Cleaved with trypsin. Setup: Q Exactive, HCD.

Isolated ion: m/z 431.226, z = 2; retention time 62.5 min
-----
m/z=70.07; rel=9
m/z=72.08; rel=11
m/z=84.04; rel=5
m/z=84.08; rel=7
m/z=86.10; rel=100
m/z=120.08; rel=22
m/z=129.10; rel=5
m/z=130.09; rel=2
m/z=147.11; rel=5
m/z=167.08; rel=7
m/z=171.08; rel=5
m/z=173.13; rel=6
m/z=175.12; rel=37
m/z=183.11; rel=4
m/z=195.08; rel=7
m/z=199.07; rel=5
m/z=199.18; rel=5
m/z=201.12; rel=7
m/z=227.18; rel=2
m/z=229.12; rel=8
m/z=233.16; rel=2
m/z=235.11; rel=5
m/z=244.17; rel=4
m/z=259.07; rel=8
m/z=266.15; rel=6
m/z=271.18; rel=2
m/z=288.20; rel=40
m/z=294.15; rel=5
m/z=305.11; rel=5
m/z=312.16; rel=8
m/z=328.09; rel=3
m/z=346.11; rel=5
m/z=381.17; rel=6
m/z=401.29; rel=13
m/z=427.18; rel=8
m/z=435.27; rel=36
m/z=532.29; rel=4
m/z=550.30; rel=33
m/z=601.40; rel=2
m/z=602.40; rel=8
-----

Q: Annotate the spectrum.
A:
| m/z | ion |
|---|---|
| 175.12 | y1 +R |
| 288.20 | y2 +I |
| 435.27 | y3 +F |
| 550.30 | y4 +D |
| 199.07 | b2 +(-17.03)-QS |
| 312.16 | b3 +L |
| 427.18 | b4 +D |
| 271.18 | y2-NH3 |
| 532.29 | y4-H2O |
| 294.15 | b3-H2O |
| 84.04 | a1 |
| 171.08 | a2 |
| 173.13 | SL-CO internal |
| 183.11 | SL-H2O internal |
| 201.12 | SL internal |
| 229.12 | LD internal |
| 86.10 | L/I immonium |
| 120.08 | F immonium |

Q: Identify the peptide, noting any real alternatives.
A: (-17.03)-QSLDFIR
Chance of being right: 0.99
Next best: none close

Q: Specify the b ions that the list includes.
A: b2, b3 and b4.

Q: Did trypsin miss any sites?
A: No site was missed.